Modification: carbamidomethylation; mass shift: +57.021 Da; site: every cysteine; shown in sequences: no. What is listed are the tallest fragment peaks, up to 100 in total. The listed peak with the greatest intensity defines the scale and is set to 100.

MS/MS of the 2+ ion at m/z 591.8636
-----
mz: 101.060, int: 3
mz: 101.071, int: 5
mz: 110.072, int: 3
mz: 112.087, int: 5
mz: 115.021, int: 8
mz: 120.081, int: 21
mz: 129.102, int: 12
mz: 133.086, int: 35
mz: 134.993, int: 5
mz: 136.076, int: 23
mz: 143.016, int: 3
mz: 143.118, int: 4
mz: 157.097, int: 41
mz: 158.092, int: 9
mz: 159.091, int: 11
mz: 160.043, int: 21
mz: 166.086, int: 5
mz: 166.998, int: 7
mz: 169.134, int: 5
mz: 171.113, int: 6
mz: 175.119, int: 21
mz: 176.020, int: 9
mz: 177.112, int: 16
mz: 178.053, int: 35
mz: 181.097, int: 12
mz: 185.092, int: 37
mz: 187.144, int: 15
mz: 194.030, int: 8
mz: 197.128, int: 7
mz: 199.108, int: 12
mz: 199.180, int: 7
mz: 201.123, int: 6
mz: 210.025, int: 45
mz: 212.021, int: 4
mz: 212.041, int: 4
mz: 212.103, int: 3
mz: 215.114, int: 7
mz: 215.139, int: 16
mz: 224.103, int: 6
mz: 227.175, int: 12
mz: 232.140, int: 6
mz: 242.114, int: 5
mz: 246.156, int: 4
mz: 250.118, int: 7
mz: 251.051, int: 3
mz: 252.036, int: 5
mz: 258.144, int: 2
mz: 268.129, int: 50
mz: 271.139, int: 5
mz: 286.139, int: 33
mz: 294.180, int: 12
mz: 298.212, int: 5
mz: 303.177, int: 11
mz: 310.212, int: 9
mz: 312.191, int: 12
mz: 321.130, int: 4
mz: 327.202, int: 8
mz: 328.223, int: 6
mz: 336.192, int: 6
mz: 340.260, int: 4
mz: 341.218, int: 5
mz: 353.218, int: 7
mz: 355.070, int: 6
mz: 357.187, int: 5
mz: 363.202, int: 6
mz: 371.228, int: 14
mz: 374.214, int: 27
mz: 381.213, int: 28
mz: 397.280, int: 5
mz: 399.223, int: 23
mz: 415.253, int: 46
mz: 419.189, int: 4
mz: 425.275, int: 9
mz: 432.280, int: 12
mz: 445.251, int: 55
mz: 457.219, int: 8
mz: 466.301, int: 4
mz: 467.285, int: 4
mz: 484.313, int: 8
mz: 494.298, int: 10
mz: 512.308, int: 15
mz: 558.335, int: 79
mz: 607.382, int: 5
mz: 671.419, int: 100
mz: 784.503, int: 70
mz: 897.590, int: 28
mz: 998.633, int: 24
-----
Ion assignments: 175.119 y1 +R, 232.140 y2 +G, 303.177 y3 +A, 374.214 y4 +A, 445.251 y5 +A, 558.335 y6 +L, 671.419 y7 +L, 784.503 y8 +L, 897.590 y9 +L, 998.633 y10 +T, 185.092 b2 +SP, 286.139 b3 +T, 399.223 b4 +L, 512.308 b5 +L, 158.092 y1-17, 215.114 y2-17, 357.187 y4-17, 268.129 b3-18, 381.213 b4-18, 494.298 b5-18, 607.382 b6-18, 157.097 a2, 258.144 a3, 371.228 a4, 484.313 a5, 171.113 int. PT-28, 181.097 int. PT-18, 187.144 int. TL-28, 197.128 int. TL-18, 199.108 int. PT, 199.180 int. LL-28, 215.139 int. TL, 227.175 int. LL, 271.139 int. AAAG, 294.180 int. PTL-18, 298.212 int. LLA, 310.212 int. TLL-18, 312.191 int. PTL, 327.202 int. LAAA, 328.223 int. TLL, 340.260 int. LLL, 425.275 int. PTLL, 112.087 imm. R-17
Best candidate: SPTLLLLAAAGR
Probability: 0.99
Could also be: nothing close
PTMs: none | Chemical formula: C53H95N15O15 | Calculated mass: 1181.7132 Da | Mass error: -0.5 ppm | Intensity explained: 66% | Backbone bonds with an ion: 10 of 11 | Precursor neutral mass: 1181.713 Da

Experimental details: The sample was prepared from Macrostomum lignano. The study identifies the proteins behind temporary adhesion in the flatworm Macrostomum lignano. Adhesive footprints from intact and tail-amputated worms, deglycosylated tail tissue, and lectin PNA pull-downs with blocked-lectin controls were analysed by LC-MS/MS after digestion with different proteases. The sample: strain: DV1; material: adhesive footprints. Protein digestion was performed with trypsin. Spectra from Q Exactive, fragmentation method HCD.